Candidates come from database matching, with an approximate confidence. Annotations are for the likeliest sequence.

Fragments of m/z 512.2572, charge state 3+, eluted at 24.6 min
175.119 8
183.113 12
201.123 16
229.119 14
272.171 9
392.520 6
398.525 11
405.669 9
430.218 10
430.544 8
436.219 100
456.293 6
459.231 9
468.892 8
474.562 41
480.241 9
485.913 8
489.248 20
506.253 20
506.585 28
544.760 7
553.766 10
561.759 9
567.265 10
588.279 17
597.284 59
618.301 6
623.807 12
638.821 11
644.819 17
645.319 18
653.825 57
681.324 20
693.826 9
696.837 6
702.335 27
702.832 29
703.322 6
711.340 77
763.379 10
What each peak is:
| m/z | ion |
|---|---|
| 175.119 | y1+ |
| 272.171 | y2+ |
| 456.293 | y4+ |
| 553.766 | y9++ |
| 597.284 | y10++ |
| 398.525 | y10+++ |
| 653.825 | y11++ |
| 436.219 | y11+++ |
| 711.340 | y12++ |
| 474.562 | y12+++ |
| 229.119 | b2+ |
| 544.760 | y9-H2O++ |
| 588.279 | y10-H2O++ |
| 644.819 | y11-H2O++ |
| 702.335 | y12-H2O++ |
| 702.832 | y12-NH3++ |
| 201.123 | a2+ |
| 506.253 | precursor-H2O+++ |
| 506.585 | precursor-NH3+++ |
| 645.319 | y11-H2O++ isotope |
Top candidate: LDLSENQIQAIPR with a calcium ion in place of two protons (+37.947 Da); the site is not settled [90%]

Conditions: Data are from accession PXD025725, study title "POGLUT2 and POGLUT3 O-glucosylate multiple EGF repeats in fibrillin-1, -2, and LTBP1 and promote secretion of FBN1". Sample origin: Homo sapiens. Experimental condition: strain: HEK293T; material: recombinant protein purified from conditioned medium; genotype: wild type; protein: FBN1 C-terminal fragment. The enzyme used for digestion was trypsin. Fragmentation: HCD; instrument: Q Exactive.